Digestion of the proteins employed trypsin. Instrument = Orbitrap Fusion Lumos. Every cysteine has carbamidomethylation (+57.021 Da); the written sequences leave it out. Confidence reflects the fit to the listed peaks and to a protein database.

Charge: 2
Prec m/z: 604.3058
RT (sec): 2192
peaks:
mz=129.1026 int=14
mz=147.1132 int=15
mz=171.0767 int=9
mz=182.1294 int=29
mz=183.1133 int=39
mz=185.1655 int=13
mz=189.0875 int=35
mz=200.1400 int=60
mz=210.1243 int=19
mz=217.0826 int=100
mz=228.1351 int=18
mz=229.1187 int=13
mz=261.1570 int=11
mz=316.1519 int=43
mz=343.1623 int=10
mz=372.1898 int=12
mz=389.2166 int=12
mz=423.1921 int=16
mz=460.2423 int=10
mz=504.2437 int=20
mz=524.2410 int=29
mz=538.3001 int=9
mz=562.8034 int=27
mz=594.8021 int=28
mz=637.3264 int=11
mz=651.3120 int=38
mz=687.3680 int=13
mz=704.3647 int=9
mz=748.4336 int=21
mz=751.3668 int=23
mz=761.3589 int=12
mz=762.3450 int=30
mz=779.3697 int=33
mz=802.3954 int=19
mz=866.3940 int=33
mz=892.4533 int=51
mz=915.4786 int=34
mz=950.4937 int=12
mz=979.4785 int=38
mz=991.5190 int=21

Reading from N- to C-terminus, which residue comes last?
Lysine, symbol K.

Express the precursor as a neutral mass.
The value is 1206.597 Da, the product of (m/z − 1.00728) and 2.

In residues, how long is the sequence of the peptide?
The peptide is 10 residues long.

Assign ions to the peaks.
b2+ (217.0826), y7+ (892.4533), b3+ (316.1519), y5+ (651.3120), a2+ (189.0875), y6+ (779.3697), y6-NH3+ (762.3450), y8+ (991.5190), y4+ (504.2437), y1+ (147.1132), y1-H2O+ (129.1026), int. EV (229.1187), y6-H2O+ (761.3589), y3+ (389.2166), y3-NH3+ (372.1898), y2+ (261.1570), b6+ (704.3647)

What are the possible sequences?
SEVLQFDQNK (0.99)
Probably co-isolated: QVLDNLTM[+15.9949]EK (2+), giving b2+ (228.1351), y3+ (423.1921), y4+ (524.2410), y5+ (637.3264), y6+ (751.3668), y7+ (866.3940), y8+ (979.4785)